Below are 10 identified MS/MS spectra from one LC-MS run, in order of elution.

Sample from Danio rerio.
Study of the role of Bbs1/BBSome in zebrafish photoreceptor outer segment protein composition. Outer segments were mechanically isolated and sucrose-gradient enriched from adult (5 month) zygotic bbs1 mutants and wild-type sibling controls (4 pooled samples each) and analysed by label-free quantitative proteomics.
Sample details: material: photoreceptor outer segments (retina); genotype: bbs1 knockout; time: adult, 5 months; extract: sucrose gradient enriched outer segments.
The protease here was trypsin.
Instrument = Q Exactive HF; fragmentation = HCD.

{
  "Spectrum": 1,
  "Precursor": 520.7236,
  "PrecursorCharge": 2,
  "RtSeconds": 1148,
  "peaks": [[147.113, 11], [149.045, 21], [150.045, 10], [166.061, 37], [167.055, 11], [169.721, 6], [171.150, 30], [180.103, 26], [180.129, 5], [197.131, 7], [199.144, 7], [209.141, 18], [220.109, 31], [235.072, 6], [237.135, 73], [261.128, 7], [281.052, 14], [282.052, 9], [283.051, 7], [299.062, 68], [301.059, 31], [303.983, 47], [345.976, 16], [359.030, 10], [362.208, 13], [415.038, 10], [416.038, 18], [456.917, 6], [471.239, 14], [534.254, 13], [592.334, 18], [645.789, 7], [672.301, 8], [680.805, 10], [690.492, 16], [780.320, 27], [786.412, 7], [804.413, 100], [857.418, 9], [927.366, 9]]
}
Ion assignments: y1 +K (147.11); y5 (534.25); y7 +DM (780.32); y8 +M[+15.9949] (927.37); b2 +IM[+15.9949] (261.13); b2-CH4SO (197.13)
Rank 1: IM[+15.9949]DMADSNK, 90%
Bond coverage: 4 of 8

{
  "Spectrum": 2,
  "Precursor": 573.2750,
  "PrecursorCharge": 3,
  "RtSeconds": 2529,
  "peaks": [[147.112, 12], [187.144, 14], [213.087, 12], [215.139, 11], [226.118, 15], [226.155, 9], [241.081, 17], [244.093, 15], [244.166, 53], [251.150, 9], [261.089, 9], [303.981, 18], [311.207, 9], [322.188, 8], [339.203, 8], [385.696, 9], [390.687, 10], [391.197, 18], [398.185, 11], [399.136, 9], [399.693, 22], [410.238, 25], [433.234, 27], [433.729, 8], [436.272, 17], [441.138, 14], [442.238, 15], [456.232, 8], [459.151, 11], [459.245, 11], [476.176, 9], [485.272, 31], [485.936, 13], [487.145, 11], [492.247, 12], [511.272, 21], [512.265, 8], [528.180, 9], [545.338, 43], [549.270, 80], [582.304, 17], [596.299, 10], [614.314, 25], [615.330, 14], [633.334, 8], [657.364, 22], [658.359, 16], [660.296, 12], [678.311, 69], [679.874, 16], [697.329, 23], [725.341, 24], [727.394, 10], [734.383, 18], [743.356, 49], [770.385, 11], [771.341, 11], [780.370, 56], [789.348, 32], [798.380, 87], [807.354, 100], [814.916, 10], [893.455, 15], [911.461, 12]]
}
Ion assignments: y1 +K (147.11); y2 +P (244.17); y3 +M[+15.9949] (391.20); y4 +T (492.25); y5 +G (549.27); y6 +E (678.31); y7 +E (807.35); b3 +LM[+15.9949]H (398.19); b4 +L (511.27); b5 +A (582.30); b6 +D (697.33); b7 +T (798.38); b7++ (399.69); b8 +I (911.46); b8++ (456.23); y2-H2O (226.16); y5-CH4SO (485.27); y6-CH4SO (614.31); y6-H2O (660.30); y7-CH4SO (743.36); y7-H2O (789.35); b6-CH4SO (633.33); b7-CH4SO (734.38); b7-H2O (780.37); b7-H2O++ (390.69); b8-H2O (893.46); a7 (770.39); int TI-CO (187.14); int TI (215.14); int HL (251.15); int HLA (322.19)
Rank 1: LM[+15.9949]HLADTIEEGTM[+15.9949]PK, 99%
Bond coverage: 12 of 14

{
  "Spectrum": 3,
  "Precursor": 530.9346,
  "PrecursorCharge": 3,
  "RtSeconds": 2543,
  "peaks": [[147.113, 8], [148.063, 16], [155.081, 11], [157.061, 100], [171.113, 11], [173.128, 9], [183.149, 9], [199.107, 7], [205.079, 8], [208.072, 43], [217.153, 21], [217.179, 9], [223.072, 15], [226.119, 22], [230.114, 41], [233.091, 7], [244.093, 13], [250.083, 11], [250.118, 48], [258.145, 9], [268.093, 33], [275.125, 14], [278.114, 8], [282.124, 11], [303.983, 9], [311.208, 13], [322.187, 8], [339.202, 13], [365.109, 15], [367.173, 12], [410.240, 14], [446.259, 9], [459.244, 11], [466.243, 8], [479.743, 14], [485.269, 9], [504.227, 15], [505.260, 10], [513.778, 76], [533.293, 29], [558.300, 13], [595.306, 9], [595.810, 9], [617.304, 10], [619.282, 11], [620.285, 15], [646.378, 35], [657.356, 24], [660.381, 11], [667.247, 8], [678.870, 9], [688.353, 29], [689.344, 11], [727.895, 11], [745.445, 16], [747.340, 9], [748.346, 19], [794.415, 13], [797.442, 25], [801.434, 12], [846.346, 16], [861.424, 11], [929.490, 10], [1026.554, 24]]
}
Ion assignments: y1 +K (147.11); y4 +GLE (446.26); y5 +S (533.29); y6 +I (646.38); y7 +V (745.45); b7 (846.35); y2-H2O (258.15); b2-NH3 (226.12)
Rank 1: NKEEDTEVISGLEK, 90%
Bond coverage: 5 of 13

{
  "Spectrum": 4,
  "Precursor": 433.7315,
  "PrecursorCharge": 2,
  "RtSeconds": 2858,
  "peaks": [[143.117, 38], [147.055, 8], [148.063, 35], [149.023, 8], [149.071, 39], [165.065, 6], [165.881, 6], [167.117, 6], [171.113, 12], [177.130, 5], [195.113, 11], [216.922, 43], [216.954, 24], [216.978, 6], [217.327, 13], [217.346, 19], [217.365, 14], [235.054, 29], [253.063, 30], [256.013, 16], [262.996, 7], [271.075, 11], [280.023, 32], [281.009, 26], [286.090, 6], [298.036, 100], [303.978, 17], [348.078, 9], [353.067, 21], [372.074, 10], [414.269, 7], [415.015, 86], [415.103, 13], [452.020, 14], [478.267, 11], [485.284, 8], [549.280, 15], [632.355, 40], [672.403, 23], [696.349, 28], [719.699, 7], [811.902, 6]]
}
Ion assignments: y4 (549.28); y5 +F (696.35); b2 +AV (171.11); y4-CH4SO (485.28); y5-CH4SO (632.36); a2 (143.12)
Rank 1: AVFNLM[+15.9949]R, 85%
Bond coverage: 2 of 6

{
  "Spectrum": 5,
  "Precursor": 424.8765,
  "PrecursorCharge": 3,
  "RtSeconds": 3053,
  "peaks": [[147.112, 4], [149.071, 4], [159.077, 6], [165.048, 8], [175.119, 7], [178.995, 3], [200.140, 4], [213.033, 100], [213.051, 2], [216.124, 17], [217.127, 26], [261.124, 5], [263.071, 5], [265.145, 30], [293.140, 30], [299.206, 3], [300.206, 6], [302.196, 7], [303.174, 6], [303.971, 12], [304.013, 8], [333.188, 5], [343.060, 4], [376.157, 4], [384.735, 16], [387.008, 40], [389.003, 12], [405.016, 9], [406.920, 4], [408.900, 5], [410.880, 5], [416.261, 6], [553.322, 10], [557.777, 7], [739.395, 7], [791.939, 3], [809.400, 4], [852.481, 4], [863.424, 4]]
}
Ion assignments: y1 +R (175.12); y2 +Q (303.17); y3 +I (416.26); y4 +H (553.32); y5 +W (739.40); y6 +L (852.48); y8++ +DM[+15.9949] (557.78); b2 +SA (159.08)
Rank 1: SADM[+15.9949]LWHIQR, 90%
Bond coverage: 7 of 9

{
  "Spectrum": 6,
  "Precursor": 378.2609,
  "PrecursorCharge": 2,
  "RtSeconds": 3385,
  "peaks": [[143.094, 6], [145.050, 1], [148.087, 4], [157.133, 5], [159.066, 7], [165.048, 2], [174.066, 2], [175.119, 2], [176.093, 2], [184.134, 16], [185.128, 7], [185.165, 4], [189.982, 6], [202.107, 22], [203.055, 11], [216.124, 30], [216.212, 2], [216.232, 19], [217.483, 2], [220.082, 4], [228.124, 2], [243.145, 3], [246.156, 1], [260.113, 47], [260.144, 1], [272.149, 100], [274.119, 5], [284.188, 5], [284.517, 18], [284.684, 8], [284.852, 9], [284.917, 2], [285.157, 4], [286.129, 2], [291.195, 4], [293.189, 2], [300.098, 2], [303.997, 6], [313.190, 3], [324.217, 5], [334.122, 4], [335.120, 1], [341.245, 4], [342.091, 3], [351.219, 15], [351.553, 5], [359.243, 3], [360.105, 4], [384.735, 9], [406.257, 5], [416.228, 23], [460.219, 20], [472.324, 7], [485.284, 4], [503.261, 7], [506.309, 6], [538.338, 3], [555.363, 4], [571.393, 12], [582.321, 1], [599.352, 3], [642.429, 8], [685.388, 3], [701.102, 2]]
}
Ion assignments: y1 +R (175.12); y2 +A (246.16); y3 +L (359.24); y4 +L (472.32); y5 +V (571.39); y6 +A (642.43); b2 +IA (185.13); a2 (157.13)
Rank 1: IAVLLAR, 90%
Bond coverage: 6 of 6

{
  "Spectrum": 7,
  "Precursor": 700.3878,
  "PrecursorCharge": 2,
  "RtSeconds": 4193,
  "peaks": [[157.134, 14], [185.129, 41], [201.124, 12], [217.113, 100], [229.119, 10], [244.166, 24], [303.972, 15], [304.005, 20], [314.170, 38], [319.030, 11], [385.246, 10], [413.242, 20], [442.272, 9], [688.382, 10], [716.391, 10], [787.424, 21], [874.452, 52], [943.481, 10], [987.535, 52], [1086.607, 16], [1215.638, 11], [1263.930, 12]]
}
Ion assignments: y2 +PK (244.17); y6 (716.39); y7 +A (787.42); y8 +S (874.45); y9 +L (987.54); y10 +V (1086.61); y11 +E (1215.64); b2 +LA (185.13); b3 +E (314.17); b4 +V (413.24); a2 (157.13); a4 (385.25); int LS (201.12); int EV (229.12)
Rank 1: LAEVLSATEELPK, 99%
Bond coverage: 7 of 12

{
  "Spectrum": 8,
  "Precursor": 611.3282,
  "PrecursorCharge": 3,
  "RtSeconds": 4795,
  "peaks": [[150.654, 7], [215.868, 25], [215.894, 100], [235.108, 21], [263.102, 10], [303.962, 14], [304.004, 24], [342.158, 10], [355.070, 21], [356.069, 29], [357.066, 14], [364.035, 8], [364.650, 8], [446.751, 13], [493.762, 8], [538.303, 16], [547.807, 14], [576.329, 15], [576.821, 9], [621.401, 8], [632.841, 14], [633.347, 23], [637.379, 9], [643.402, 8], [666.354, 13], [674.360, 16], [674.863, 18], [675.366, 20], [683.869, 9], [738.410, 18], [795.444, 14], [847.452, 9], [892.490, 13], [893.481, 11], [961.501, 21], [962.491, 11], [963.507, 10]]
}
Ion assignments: y4 (538.30); y5 +V (637.38); y6 +T (738.41); y7 +G (795.44); y8 +P (892.49); y8++ (446.75); b3 +GFH (342.16); y9-H2O (961.50); y9-NH3 (962.49)
Rank 1: GFHLVEGLSPGTVYTVR, 90%
Bond coverage: 6 of 16

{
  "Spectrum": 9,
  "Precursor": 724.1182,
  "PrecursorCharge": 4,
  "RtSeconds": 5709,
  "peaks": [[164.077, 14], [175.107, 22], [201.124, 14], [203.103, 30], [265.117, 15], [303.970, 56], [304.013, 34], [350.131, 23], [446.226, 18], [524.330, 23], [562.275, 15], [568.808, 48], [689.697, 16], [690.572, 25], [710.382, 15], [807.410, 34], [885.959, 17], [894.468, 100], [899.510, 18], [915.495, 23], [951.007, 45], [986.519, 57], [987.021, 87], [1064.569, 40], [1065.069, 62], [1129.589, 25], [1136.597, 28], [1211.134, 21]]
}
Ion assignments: y4 (524.33); y7 +FID (899.51); y16++ (894.47); y17++ +I (951.01); y18++ +A (986.52); y20++ +GV (1064.57); y22+++ +YE (807.41); b2 +TT (203.10); y16-NH3++ (885.96); a2 (175.11); y18++ iso1 (987.02); y20++ iso1 (1065.07)
Rank 1: TTDGVYEGVAIGGDRYPGSVFIDHVLR, 90%
Bond coverage: 8 of 26

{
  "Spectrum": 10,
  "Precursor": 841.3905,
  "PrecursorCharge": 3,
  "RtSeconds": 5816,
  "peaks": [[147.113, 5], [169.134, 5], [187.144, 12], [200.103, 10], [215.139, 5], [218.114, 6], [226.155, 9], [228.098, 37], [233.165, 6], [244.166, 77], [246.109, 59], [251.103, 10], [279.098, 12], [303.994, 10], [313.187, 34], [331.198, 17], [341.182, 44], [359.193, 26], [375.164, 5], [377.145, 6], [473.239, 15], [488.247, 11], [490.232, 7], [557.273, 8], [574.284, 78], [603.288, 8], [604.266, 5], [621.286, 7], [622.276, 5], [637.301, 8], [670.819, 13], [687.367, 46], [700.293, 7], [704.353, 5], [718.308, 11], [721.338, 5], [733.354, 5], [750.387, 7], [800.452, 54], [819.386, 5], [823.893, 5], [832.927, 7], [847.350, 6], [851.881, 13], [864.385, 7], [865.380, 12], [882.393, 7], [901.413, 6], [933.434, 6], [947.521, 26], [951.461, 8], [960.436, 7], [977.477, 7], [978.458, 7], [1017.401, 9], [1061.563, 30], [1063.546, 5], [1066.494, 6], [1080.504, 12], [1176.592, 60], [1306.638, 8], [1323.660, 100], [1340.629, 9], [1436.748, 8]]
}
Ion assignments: y8 (1017.40); y11 +PLI (1340.63); y11++ (670.82); y15++ (851.88); y16++ +V (901.41); b2 +DY (279.10); b5 +ITE (622.28); b6 +V (721.34); y9-CH4SO (1066.49); b5-H2O (604.27); a2 (251.10)
Rank 1: DYITEVVGSSMPLIGEHQM[+15.9949]EDR, 90%
Bond coverage: 6 of 21
Likely co-fragmented peptide: SGTIFDNFLITNDPK, 2+, precursor 841.43. Ions: y1 (147.11); y2 (244.17); b3 (246.11); b4 (359.19); y4 (473.24); y5 (574.28); b6 (621.29); y6 (687.37); y7 (800.45); y8 (947.52); y9 (1061.56); y10 (1176.59); b12 (1323.66); y12 (1436.75)